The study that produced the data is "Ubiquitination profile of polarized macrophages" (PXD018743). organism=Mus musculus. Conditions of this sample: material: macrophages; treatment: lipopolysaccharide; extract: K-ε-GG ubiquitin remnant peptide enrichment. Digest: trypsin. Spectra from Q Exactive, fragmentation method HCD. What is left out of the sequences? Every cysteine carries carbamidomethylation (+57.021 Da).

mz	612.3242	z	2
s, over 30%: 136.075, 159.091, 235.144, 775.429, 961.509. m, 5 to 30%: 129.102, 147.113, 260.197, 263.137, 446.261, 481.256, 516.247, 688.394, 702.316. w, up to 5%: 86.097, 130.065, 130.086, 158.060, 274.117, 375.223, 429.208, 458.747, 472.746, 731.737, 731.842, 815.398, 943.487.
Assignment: YVWSK[GG]ADLK - 0.99
Modified residues: a diglycine remnant of ubiquitin on K5; Formula: C57H86N14O16; Calculated mass: 1222.6346 Da; Explained intensity: 93%; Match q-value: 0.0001; Protein's organism: Mus musculus
Peak annotations:
| m/z | ion |
|---|---|
| 147.113 | y1 |
| 260.197 | y2 |
| 375.223 | y3 |
| 446.261 | y4 |
| 688.394 | y5 |
| 775.429 | y6 |
| 961.509 | y7 |
| 481.256 | y7²⁺ |
| 263.137 | b2 |
| 129.102 | y1-H2O |
| 130.086 | y1-NH3 |
| 472.746 | y7-NH3²⁺ |
| 235.144 | a2 |
| 274.117 | int. WS |
| 429.208 | int. K[GG]AD |
| 86.097 | imm L/I |
| 136.075 | imm Y |
| 159.091 | imm W |